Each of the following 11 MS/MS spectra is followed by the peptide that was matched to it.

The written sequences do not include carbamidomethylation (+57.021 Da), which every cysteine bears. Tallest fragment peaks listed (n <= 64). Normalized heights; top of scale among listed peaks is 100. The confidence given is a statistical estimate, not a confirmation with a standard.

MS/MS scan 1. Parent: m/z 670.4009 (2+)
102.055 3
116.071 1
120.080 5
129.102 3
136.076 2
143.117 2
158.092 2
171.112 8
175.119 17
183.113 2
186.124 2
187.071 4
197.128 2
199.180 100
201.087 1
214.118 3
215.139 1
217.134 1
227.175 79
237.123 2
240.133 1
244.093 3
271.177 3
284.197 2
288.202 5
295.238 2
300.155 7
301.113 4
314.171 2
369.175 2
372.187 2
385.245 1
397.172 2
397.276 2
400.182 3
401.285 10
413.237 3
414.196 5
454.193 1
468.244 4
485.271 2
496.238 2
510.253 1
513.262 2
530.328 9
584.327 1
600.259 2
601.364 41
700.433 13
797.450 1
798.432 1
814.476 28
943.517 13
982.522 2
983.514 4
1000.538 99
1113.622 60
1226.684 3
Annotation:
| m/z | ion |
|---|---|
| 102.055 | imm E |
| 143.117 | internal IG-CO |
| 158.092 | y1-NH3 |
| 171.112 | internal IG |
| 175.119 | y1 |
| 186.124 | internal NV-CO |
| 187.071 | internal GE |
| 199.180 | a2 |
| 201.087 | internal AE |
| 214.118 | internal NV |
| 227.175 | b2 |
| 244.093 | internal EN |
| 271.177 | y2-NH3 |
| 284.197 | internal LIG |
| 288.202 | y2 |
| 300.155 | internal IGE |
| 301.113 | internal GEN |
| 314.171 | internal AEI |
| 397.276 | b4 |
| 400.182 | internal GENV |
| 401.285 | y3 |
| 413.237 | internal LIGE |
| 414.196 | internal IGEN |
| 530.328 | y4 |
| 601.364 | y5 |
| 700.433 | y6 |
| 797.450 | y7-NH3 |
| 814.476 | y7 |
| 943.517 | y8 |
| 982.522 | y9-H2O |
| 983.514 | y9-NH3 |
| 1000.538 | y9 |
| 1113.622 | y10 |
Interpretation: ILIGENVAEILR (0.99)
Formula: C60H106N16O18
Precursor error: +0.1 ppm
Share of listed intensity explained: 92%
Residues whose order the peaks leave open: none

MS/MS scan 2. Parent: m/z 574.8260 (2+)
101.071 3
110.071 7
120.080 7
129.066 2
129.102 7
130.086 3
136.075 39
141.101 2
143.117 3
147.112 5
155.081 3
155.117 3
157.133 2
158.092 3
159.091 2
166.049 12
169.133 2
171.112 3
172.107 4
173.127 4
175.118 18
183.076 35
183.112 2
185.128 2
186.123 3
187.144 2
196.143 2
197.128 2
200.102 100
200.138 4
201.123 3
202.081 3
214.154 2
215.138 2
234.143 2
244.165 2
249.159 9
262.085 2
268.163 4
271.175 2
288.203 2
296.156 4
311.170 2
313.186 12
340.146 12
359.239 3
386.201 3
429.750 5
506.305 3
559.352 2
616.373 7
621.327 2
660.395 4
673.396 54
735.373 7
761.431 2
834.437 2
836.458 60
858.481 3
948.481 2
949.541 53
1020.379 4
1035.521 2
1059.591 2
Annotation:
| m/z | ion |
|---|---|
| 101.071 | imm Q |
| 136.075 | imm Y |
| 157.133 | internal LA-CO |
| 158.092 | y1-NH3 |
| 172.107 | a2 |
| 173.127 | internal SL-CO |
| 175.118 | y1 |
| 183.076 | b2-NH3 |
| 183.112 | internal SL-H2O |
| 185.128 | internal LA |
| 200.102 | b2 |
| 201.123 | internal SL |
| 202.081 | internal GGS |
| 271.175 | y2-NH3 |
| 288.203 | y2 |
| 296.156 | b3-NH3 |
| 313.186 | b3 |
| 359.239 | y3 |
| 559.352 | y5 |
| 616.373 | y6 |
| 673.396 | y7 |
| 836.458 | y8 |
| 949.541 | y9 |
| 1059.591 | y10-H2O |
Interpretation: AQLYGGSLAIR (0.99)
Formula: C51H85N15O15
Precursor error: +2.2 ppm
Share of listed intensity explained: 74%
Residues whose order the peaks leave open: A1-Q2, S7-L8

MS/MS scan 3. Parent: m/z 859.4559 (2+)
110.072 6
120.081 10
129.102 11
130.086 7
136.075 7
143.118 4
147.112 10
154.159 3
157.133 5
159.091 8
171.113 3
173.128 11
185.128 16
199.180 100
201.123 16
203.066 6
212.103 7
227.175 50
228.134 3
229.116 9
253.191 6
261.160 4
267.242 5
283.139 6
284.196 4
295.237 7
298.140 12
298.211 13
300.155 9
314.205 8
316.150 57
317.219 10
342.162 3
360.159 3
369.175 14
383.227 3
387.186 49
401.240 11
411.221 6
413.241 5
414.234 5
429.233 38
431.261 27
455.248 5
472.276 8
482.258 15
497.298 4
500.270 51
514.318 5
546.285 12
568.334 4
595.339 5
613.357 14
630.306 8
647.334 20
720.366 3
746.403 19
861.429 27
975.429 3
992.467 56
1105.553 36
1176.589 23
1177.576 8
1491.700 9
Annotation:
| m/z | ion |
|---|---|
| 129.102 | y1-H2O |
| 130.086 | y1-NH3 |
| 143.118 | internal GL-CO |
| 147.112 | y1 |
| 157.133 | internal LA-CO |
| 171.113 | internal GL |
| 173.128 | internal IS-CO |
| 185.128 | internal LA |
| 199.180 | a2 |
| 201.123 | internal IS |
| 203.066 | internal SD |
| 227.175 | b2 |
| 229.116 | internal DL |
| 298.140 | internal ISD-H2O |
| 298.211 | internal LAI |
| 300.155 | internal DLA |
| 314.205 | b3 |
| 316.150 | internal ISD |
| 317.219 | y3 |
| 360.159 | internal IMD |
| 387.186 | internal SDLA |
| 401.240 | a4 |
| 411.221 | b4-H2O |
| 413.241 | internal DLAI |
| 414.234 | y4-NH3 |
| 429.233 | b4 |
| 431.261 | y4 |
| 546.285 | y5 |
| 595.339 | b6-H2O |
| 613.357 | b6 |
| 630.306 | y6-NH3 |
| 647.334 | y6 |
| 746.403 | y7 |
| 861.429 | y8 |
| 992.467 | y9 |
| 1105.553 | y10 |
| 1176.589 | y11 |
Interpretation: IISDLAIMDVTDNGLK (0.99)
Formula: C74H128N18O26S
Precursor error: +0.3 ppm
Share of listed intensity explained: 77%
Residues whose order the peaks leave open: G14-L15

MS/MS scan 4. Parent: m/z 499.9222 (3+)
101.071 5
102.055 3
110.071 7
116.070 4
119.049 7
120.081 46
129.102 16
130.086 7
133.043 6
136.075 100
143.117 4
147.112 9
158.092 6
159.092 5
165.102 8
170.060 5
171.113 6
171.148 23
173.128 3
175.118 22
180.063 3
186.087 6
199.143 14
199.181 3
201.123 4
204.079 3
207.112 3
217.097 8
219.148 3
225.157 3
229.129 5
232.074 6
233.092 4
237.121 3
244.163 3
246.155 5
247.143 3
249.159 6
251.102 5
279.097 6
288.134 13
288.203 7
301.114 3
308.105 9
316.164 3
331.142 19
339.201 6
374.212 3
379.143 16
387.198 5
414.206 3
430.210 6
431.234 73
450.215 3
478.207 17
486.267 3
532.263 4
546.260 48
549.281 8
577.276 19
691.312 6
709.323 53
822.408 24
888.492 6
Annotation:
| m/z | ion |
|---|---|
| 101.071 | imm Q |
| 120.081 | imm F |
| 133.043 | imm C(cam) |
| 136.075 | imm Y |
| 143.117 | internal AV-CO |
| 158.092 | y1-NH3 |
| 171.113 | internal AV |
| 171.148 | a2 |
| 175.118 | y1 |
| 186.087 | internal GQ |
| 199.143 | b2 |
| 204.079 | internal CA-CO |
| 219.148 | internal VF-CO |
| 229.129 | y2-NH3 |
| 232.074 | internal CA |
| 246.155 | y2 |
| 247.143 | internal VF |
| 251.102 | internal YD-CO |
| 279.097 | internal YD |
| 301.114 | internal DGQ |
| 308.105 | internal FC |
| 331.142 | internal CAV |
| 374.212 | y3 |
| 379.143 | internal FCA |
| 414.206 | y4-NH3 |
| 431.234 | y4 |
| 478.207 | internal VFCA |
| 546.260 | y5 |
| 549.281 | a5 |
| 577.276 | b5 |
| 691.312 | y6-H2O |
| 709.323 | y6 |
| 822.408 | y7 |
Interpretation: VVFCAVIYDGQAR (0.99)
Formula: C67H104N18O19S
Precursor error: +0.1 ppm
Share of listed intensity explained: 77%
Residues whose order the peaks leave open: F3-A5

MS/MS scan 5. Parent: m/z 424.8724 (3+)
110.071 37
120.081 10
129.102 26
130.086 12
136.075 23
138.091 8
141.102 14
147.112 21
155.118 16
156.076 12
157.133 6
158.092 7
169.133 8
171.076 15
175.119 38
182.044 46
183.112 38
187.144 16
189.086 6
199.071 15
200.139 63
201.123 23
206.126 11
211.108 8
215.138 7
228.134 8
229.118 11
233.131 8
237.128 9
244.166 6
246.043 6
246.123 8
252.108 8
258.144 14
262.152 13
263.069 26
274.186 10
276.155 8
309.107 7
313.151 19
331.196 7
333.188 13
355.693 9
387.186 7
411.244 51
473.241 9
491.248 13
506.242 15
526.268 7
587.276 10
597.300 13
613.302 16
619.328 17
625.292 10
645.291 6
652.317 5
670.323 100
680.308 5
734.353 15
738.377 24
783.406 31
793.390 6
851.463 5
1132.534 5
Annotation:
| m/z | ion |
|---|---|
| 110.071 | imm H |
| 158.092 | y1-NH3 |
| 175.119 | y1 |
| 200.139 | a2 |
| 206.126 | y3²⁺ |
| 211.108 | b2-NH3 |
| 228.134 | b2 |
| 258.144 | internal LGS |
| 274.186 | y2 |
| 411.244 | y3 |
| 526.268 | y4 |
| 613.302 | y5 |
| 652.317 | y6-H2O |
| 670.323 | y6 |
| 783.406 | y7 |
Interpretation: NLDM(+15.99)LGSDHVR (0.99)
Formula: C51H85N17O19S
Precursor error: +2.0 ppm
Share of listed intensity explained: 39%
Residues whose order the peaks leave open: N1-L2, D3-M4

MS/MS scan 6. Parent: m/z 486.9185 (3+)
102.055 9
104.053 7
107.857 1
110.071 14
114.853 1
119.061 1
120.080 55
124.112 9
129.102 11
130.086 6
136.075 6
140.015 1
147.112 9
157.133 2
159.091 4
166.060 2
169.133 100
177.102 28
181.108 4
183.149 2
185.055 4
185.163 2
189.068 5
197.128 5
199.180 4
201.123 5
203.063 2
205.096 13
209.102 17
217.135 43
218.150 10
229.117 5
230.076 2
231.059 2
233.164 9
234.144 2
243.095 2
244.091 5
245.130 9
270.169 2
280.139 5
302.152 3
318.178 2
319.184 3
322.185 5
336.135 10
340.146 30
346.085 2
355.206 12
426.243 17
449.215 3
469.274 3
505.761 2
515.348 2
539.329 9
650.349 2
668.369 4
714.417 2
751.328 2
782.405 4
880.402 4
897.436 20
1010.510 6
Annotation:
| m/z | ion |
|---|---|
| 102.055 | imm E |
| 104.053 | imm M |
| 110.071 | imm H |
| 120.080 | imm F |
| 129.102 | y1-H2O |
| 130.086 | y1-NH3 |
| 147.112 | y1 |
| 177.102 | internal GF-CO |
| 181.108 | internal AH-CO |
| 189.068 | internal MG |
| 201.123 | y2-NH3 |
| 205.096 | internal GF |
| 209.102 | internal AH |
| 217.135 | a2 |
| 218.150 | y2 |
| 229.117 | internal ID |
| 230.076 | internal DN |
| 244.091 | internal NE |
| 245.130 | b2 |
| 270.169 | y5²⁺ |
| 280.139 | internal AHA |
| 302.152 | b3 |
| 318.178 | internal GFI |
| 322.185 | internal IAH |
| 336.135 | internal MGF |
| 355.206 | y3 |
| 426.243 | y4 |
| 449.215 | b4 |
| 505.761 | y9²⁺ |
| 539.329 | y5 |
| 650.349 | y6-H2O |
| 668.369 | y6 |
| 782.405 | y7 |
| 880.402 | y8-NH3 |
| 897.436 | y8 |
| 1010.510 | y9 |
Interpretation: LMGFIDNEIAHAK (0.99)
Formula: C65H103N17O19S
Precursor error: -0.0 ppm
Share of listed intensity explained: 64%
Residues whose order the peaks leave open: L1-M2

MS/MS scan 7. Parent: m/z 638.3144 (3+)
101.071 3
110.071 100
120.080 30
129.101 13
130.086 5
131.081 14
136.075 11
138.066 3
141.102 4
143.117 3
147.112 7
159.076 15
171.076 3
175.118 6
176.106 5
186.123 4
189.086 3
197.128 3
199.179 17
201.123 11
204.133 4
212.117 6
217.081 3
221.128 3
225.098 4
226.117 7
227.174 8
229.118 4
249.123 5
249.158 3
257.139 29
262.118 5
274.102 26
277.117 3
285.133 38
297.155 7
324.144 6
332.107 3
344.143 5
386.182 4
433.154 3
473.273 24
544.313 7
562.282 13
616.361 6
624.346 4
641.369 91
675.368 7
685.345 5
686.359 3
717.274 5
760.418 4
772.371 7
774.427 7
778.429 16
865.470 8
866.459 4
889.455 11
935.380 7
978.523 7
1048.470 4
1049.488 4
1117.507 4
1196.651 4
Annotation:
| m/z | ion |
|---|---|
| 110.071 | imm H |
| 120.080 | imm F |
| 171.076 | internal TS-H2O |
| 175.118 | y1 |
| 189.086 | internal TS |
| 201.123 | internal LS |
| 217.081 | internal SE |
| 221.128 | internal FT-CO |
| 225.098 | internal SH |
| 226.117 | internal PAG |
| 249.123 | internal FT |
| 257.139 | a2 |
| 285.133 | b2 |
| 297.155 | internal PAGA |
| 332.107 | internal SED |
| 386.182 | b3 |
| 433.154 | internal TSED |
| 473.273 | y5 |
| 544.313 | y6 |
| 624.346 | y7-NH3 |
| 641.369 | y7 |
| 717.274 | b6 |
| 778.429 | y8 |
| 865.470 | y9 |
| 935.380 | b8 |
| 1048.470 | b9 |
| 1117.507 | b10-H2O |
| 1196.651 | y12 |
Interpretation: HFTSEDFALSHPAGALGR (0.99)
Formula: C85H125N25O26
Precursor error: -0.7 ppm
Share of listed intensity explained: 63%
Residues whose order the peaks leave open: H1-F2, S4-D6, F7-A8, G14-G17

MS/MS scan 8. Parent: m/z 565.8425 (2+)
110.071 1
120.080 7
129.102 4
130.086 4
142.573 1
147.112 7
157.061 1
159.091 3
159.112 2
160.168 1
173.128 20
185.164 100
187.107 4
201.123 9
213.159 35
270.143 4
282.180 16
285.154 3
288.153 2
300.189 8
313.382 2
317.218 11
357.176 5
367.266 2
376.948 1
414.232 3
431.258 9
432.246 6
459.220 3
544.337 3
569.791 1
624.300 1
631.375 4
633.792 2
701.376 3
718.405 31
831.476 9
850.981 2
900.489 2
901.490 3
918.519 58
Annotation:
| m/z | ion |
|---|---|
| 129.102 | y1-H2O |
| 130.086 | y1-NH3 |
| 147.112 | y1 |
| 159.112 | internal VS-CO |
| 173.128 | internal SI-CO |
| 185.164 | a2 |
| 187.107 | internal VS |
| 201.123 | internal SI |
| 213.159 | b2 |
| 270.143 | internal SIS-H2O |
| 282.180 | b3-H2O |
| 285.154 | internal ING |
| 288.153 | internal SIS |
| 300.189 | b3 |
| 317.218 | y3 |
| 414.232 | y4-NH3 |
| 431.258 | y4 |
| 544.337 | y5 |
| 631.375 | y6 |
| 701.376 | y7-NH3 |
| 718.405 | y7 |
| 831.476 | y8 |
| 901.490 | y9-NH3 |
| 918.519 | y9 |
Interpretation: IVSISSINGLK (0.99)
Formula: C50H91N13O16
Precursor error: -0.2 ppm
Share of listed intensity explained: 89%
Residues whose order the peaks leave open: I1-V2, G9-L10

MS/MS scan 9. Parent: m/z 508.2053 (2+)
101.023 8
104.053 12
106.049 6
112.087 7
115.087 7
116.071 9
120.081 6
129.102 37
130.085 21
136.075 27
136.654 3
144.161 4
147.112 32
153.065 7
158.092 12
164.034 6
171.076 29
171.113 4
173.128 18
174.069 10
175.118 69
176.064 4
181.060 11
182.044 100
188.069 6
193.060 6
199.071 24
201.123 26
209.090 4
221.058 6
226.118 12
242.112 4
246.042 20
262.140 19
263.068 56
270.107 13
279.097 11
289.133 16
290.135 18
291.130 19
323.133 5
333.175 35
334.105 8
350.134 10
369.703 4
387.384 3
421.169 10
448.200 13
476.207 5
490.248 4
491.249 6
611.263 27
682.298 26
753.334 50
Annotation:
| m/z | ion |
|---|---|
| 104.053 | imm M |
| 129.102 | y1-H2O |
| 130.085 | y1-NH3 |
| 136.075 | imm Y |
| 147.112 | y1 |
| 199.071 | b2-CH4SO |
| 262.140 | y2 |
| 263.068 | b2 |
| 270.107 | b3-CH4SO |
| 333.175 | y3 |
| 334.105 | b3 |
| 350.134 | internal AYD |
| 421.169 | internal AAYD |
| 448.200 | y4 |
| 476.207 | prec-CH4SO²⁺ |
| 611.263 | y5 |
| 682.298 | y6 |
| 753.334 | y7 |
Interpretation: DM(+15.99)AAYDADK (0.99)
Formula: C41H62N10O18S
Precursor error: -0.4 ppm
Share of listed intensity explained: 46%
Residues whose order the peaks leave open: D1-M2

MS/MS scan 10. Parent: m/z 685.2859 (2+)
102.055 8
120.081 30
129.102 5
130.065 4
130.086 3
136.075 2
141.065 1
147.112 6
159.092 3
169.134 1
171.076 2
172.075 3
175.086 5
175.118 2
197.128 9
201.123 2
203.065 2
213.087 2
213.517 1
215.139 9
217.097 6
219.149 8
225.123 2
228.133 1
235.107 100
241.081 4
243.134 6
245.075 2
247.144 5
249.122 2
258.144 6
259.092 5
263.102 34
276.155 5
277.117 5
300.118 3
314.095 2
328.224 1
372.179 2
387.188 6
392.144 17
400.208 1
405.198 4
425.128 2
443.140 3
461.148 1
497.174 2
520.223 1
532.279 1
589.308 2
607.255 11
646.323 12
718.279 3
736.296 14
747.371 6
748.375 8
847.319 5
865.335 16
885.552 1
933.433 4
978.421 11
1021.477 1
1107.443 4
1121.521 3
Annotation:
| m/z | ion |
|---|---|
| 102.055 | imm E |
| 120.081 | imm F |
| 129.102 | y1-H2O |
| 130.086 | y1-NH3 |
| 147.112 | y1 |
| 203.065 | internal SD |
| 215.139 | internal EL-CO |
| 225.123 | internal EL-H2O |
| 235.107 | a2 |
| 241.081 | internal EE-H2O |
| 243.134 | internal EL |
| 245.075 | internal DE |
| 249.122 | internal FE-CO |
| 258.144 | y2-H2O |
| 259.092 | internal EE |
| 263.102 | b2 |
| 276.155 | y2 |
| 277.117 | internal FE |
| 387.188 | y3-H2O |
| 392.144 | b3 |
| 405.198 | y3 |
| 461.148 | internal EESD |
| 520.223 | y4 |
| 607.255 | y5 |
| 718.279 | y6-H2O |
| 736.296 | y6 |
| 865.335 | y7 |
| 978.421 | y8 |
Interpretation: DFELEESDEEK (0.99)
Formula: C57H84N12O27
Precursor error: +0.3 ppm
Share of listed intensity explained: 72%
Residues whose order the peaks leave open: D1-F2

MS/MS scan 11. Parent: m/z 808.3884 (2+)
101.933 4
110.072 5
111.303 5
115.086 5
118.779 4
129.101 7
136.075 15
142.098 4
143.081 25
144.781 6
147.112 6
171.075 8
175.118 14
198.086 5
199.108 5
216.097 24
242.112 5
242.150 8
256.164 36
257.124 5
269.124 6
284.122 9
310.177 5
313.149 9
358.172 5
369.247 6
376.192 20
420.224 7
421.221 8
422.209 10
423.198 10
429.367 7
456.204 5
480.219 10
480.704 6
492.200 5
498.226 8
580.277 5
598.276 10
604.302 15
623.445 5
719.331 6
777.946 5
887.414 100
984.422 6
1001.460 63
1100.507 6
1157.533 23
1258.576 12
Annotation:
| m/z | ion |
|---|---|
| 115.086 | a2 |
| 143.081 | b2 |
| 175.118 | y1 |
| 198.086 | internal NT-H2O |
| 216.097 | internal NT |
| 257.124 | b3 |
| 284.122 | internal PAD |
| 358.172 | b4 |
| 376.192 | y4 |
| 498.226 | b6-H2O |
| 598.276 | b7-NH3 |
| 604.302 | y6 |
| 719.331 | y7 |
| 887.414 | y9 |
| 1001.460 | y10 |
Interpretation: AANTTGVNPADVEGSGR (0.99)
Formula: C64H106N22O27
Precursor error: +1.5 ppm
Share of listed intensity explained: 53%
Residues whose order the peaks leave open: T5-V7, P9-A10, V12-E13, G14-G16

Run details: The protease used was trypsin. Note that the instrument was Q Exactive. Fragment peaks have been charge-reduced to 1+ wherever their charge could be determined.